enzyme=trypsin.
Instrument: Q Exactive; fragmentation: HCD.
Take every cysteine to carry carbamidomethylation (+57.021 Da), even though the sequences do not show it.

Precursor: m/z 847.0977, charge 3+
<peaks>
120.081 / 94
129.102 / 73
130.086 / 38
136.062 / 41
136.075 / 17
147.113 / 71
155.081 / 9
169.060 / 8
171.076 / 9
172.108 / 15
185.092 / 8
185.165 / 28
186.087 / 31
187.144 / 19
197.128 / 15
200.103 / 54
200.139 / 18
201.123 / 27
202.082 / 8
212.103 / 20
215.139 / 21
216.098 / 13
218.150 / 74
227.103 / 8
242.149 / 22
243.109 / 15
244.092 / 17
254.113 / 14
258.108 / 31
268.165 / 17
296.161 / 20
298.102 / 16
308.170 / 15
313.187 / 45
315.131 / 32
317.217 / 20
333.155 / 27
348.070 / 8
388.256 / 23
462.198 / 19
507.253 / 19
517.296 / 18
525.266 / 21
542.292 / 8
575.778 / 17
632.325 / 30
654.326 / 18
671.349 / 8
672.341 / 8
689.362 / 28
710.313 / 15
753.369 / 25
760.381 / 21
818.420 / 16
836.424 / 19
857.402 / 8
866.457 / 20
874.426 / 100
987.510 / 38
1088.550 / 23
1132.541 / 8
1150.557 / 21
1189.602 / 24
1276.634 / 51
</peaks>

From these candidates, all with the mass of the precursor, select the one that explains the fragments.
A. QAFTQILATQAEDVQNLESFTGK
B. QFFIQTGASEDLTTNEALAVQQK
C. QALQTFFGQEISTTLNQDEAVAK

QALQTFFGQEISTTLNQDEAVAK, listed as C. Matching the b and y ions to the spectrum gives 3 for A, 1 for B and 18 for C.

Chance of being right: 0.99
Interpreted peaks: 147.113 y1, 218.150 y2, 317.217 y3, 388.256 y4, 517.296 y5, 632.325 y6, 760.381 y7, 874.426 y8, 987.510 y9, 1088.550 y10, 1189.602 y11, 1276.634 y12, 200.103 b2, 313.187 b3, 542.292 b5, 689.362 b6, 836.424 b7, 1150.557 b10, 129.102 y1-H2O, 130.086 y1-NH3, 200.139 y2-H2O, 201.123 y2-NH3, 857.402 y8-NH3, 296.161 b3-NH3, 525.266 b5-NH3, 671.349 b6-H2O, 672.341 b6-NH3, 818.420 b7-H2O, 1132.541 b10-H2O, 172.108 a2, 186.087 int. GQ, 187.144 int. TL-CO, 197.128 int. TL-H2O, 215.139 int. TL, 216.098 int. QD-CO, 242.149 int. LQ, 243.109 int. NQ, 244.092 int. QD, 258.108 int. QE, 315.131 int. GQE, 333.155 int. FGQ, 462.198 int. FGQE, 120.081 immonium F